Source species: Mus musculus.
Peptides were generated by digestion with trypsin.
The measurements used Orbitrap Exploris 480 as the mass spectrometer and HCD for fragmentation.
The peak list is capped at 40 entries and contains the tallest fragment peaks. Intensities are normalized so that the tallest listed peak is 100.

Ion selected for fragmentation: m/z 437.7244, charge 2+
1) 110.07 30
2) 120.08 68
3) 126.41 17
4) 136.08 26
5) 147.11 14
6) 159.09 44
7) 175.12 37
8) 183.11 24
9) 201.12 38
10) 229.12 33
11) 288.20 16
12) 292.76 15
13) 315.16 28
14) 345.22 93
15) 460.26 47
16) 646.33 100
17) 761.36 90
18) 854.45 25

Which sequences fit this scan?
1. LDWDGIR - 99%

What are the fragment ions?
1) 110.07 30 none
2) 120.08 68 none
3) 126.41 17 none
4) 136.08 26 none
5) 147.11 14 none
6) 159.09 44 W immonium
7) 175.12 37 y1+
8) 183.11 24 none
9) 201.12 38 a2+
10) 229.12 33 b2+
11) 288.20 16 y2+
12) 292.76 15 none
13) 315.16 28 y5-NH3++
14) 345.22 93 y3+
15) 460.26 47 y4+
16) 646.33 100 y5+
17) 761.36 90 y6+
18) 854.45 25 none

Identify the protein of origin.
Lysophosphatidylcholine acyltransferase 2 (Lpcat2, Q8BYI6), residues 355 to 361.

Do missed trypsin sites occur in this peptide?
Zero.

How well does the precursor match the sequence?
Calculated m/z 437.7245 implies an error of -0.3 ppm.

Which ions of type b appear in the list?
b2.